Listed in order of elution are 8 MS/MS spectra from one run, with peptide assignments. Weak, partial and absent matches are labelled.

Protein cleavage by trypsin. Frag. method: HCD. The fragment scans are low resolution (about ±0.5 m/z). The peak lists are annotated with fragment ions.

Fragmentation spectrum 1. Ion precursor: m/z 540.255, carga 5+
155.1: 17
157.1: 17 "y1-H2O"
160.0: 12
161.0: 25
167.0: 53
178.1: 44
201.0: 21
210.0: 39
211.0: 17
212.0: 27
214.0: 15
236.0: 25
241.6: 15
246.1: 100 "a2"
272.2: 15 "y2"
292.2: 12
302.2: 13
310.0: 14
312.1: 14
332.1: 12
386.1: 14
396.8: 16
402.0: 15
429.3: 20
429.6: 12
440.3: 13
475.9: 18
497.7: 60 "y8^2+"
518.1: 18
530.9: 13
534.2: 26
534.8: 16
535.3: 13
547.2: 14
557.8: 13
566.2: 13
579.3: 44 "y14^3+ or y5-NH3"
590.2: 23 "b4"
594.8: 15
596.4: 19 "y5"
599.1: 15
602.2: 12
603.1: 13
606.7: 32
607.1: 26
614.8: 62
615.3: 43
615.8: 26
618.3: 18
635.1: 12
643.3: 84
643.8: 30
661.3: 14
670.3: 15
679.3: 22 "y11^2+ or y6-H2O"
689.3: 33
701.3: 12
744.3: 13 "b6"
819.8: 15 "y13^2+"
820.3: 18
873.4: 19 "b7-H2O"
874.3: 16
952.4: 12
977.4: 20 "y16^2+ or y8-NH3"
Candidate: C[+57.0215]IC[+57.0215]RPGFAPSH[+57.0215]EPHHC[+57.0215]TPARPR
Conf.: about even, 40%
Also possible: C[+57.0215]IC[+57.0215]RPGFAPSHEPH[+57.0215]HC[+57.0215]TPARPR - less likely, 10%; [+57.0215]-C[+57.0215]IC[+57.0215]RPGFAPSHEPHHC[+57.0215]TPARPR - less likely, 5%
The peaks do not settle the modification site.

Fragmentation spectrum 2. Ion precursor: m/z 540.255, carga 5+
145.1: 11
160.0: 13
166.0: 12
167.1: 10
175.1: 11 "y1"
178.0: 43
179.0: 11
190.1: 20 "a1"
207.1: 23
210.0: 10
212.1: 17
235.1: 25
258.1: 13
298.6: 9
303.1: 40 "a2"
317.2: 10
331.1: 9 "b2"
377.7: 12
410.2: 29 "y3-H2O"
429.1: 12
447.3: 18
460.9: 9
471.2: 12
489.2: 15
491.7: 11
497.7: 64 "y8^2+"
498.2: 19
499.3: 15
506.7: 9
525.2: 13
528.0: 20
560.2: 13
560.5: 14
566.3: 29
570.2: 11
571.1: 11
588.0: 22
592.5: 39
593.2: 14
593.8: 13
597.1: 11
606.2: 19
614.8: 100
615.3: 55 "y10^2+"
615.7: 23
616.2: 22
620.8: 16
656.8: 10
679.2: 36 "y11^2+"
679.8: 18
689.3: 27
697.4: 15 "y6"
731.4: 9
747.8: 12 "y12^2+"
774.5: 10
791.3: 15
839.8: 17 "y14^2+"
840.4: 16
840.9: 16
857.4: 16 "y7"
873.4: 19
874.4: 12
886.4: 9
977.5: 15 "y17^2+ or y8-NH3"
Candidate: [+57.0215]-C[+57.0215]IC[+57.0215]RPGFAPSHEPHHC[+57.0215]TPARPR
Conf.: more likely than not, 65%
Also possible: -

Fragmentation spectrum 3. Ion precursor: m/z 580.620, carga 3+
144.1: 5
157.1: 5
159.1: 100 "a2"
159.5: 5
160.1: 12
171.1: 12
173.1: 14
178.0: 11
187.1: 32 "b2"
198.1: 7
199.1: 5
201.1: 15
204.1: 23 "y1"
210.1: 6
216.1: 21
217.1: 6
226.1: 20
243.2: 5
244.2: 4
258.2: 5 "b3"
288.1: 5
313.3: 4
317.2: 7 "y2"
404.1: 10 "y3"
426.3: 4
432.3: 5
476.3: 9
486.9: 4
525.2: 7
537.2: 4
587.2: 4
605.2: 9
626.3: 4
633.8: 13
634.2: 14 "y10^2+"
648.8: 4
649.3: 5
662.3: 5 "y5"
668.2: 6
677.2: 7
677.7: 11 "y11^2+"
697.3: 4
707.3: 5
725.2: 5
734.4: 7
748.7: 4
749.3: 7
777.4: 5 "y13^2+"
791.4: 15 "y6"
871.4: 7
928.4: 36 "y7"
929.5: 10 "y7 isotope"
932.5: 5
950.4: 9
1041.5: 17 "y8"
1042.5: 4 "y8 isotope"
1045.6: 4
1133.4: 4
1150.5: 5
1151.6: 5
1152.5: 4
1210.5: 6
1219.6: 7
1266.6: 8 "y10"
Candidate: SVAESPQLHEEESLK[+57.0215]
Conf.: about even, 60%
Also possible: -

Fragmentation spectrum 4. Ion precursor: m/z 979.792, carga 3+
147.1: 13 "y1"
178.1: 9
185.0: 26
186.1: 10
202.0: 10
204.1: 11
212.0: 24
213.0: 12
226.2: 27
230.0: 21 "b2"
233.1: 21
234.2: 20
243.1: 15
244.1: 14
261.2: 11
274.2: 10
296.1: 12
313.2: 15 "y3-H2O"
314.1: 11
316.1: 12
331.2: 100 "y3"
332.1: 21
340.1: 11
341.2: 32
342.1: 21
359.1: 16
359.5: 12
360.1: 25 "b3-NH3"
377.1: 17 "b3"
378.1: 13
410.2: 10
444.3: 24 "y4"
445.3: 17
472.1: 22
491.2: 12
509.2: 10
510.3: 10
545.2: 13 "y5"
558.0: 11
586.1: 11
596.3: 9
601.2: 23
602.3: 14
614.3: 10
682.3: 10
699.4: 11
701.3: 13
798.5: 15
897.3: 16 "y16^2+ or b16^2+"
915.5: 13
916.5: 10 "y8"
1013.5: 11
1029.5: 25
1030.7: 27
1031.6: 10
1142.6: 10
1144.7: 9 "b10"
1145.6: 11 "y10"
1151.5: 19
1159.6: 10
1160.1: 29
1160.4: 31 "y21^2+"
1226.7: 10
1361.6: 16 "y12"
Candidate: QTFLEPQNSVSSEETDDNKQN[+0.9840]TLPSK
Conf.: about even, 60%
Also possible: QTFLEPQNSVSSEETDDNKQ[+0.9840]NTLPSK - less likely, 20%; QTFLEPQNSVSSEETDDN[+0.9840]KQNTLPSK - less likely, 15%
The peaks do not settle the modification site.

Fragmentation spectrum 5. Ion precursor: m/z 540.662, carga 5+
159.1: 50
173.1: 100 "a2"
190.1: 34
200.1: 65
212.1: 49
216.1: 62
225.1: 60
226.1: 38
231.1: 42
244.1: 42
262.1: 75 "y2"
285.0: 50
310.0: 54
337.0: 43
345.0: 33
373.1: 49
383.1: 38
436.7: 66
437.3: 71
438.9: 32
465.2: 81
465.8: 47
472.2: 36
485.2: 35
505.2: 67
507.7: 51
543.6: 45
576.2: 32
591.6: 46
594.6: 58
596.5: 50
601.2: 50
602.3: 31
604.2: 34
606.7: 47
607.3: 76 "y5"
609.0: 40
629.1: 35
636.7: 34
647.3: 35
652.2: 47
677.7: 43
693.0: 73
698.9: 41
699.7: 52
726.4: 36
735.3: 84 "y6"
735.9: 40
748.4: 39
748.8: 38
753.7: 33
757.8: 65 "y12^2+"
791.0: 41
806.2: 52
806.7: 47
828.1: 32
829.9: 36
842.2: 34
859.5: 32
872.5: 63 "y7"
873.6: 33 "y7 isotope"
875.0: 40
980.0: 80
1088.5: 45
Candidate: LSQEFHSLEDKLDLD[+57.0215]HKSEEDK
Conf.: less likely, 25%
Also possible: LSQEFHSLEDKLDLDH[+57.0215]KSEEDK - less likely, 20%; LSQEFHSLEDKLD[+57.0215]LDHKSEEDK - less likely, 10%
The peaks do not settle the modification site.

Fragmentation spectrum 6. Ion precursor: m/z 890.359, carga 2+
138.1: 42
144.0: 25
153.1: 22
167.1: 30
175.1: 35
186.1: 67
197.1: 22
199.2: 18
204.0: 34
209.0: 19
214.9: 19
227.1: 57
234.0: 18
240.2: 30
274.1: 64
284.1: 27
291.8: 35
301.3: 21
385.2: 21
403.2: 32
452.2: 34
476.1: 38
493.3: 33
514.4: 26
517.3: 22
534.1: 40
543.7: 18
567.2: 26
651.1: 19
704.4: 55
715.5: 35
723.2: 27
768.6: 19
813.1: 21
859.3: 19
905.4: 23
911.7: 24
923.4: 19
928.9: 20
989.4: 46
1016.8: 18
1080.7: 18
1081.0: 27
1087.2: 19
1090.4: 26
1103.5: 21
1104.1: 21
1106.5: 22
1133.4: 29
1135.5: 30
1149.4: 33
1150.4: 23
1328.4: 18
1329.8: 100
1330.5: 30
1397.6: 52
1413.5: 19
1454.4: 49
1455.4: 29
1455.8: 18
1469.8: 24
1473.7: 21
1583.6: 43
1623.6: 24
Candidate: unassigned

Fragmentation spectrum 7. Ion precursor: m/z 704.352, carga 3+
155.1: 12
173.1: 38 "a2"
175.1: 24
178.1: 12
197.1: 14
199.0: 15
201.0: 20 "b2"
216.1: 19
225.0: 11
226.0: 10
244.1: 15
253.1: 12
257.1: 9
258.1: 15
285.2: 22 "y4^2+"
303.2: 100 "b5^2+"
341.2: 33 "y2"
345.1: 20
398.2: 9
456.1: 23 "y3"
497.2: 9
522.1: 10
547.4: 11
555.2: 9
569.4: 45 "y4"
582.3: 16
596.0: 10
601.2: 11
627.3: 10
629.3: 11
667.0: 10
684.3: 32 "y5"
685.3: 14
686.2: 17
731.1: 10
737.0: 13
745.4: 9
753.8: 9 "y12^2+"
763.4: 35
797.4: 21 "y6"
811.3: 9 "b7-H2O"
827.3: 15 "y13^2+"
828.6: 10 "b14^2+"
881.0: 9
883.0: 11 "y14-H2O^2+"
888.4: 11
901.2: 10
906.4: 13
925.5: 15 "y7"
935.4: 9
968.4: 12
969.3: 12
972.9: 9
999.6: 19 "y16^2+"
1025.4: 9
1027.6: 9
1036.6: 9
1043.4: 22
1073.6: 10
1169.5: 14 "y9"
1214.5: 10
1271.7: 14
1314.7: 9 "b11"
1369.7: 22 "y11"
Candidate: LSQEFHSLEDKLDLDH[+57.0215]K
Conf.: more likely than not, 70%
Also possible: -

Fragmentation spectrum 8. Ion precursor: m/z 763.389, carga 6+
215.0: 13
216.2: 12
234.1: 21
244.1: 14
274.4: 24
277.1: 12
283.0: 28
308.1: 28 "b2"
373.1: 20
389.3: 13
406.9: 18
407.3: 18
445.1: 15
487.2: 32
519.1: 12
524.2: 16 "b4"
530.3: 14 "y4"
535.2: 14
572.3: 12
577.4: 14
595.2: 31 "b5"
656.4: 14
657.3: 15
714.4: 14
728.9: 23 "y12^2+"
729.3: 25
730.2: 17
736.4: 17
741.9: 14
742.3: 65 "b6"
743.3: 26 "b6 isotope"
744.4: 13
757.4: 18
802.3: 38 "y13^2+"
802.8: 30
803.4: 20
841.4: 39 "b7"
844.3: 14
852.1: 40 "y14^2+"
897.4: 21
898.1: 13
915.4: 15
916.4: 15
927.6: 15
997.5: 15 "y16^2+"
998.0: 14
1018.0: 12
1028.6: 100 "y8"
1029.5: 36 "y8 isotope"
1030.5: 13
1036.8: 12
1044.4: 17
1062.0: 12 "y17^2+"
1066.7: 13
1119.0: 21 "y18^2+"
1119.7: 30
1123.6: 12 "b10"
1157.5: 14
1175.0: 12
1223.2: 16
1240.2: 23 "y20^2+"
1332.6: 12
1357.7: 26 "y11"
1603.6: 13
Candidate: [+57.0215]-LHTDAFVPGQPFELQFLVLENEYQVFVNSKPIC[+57.0215]QFAHR
Conf.: less likely, 35%
Also possible: -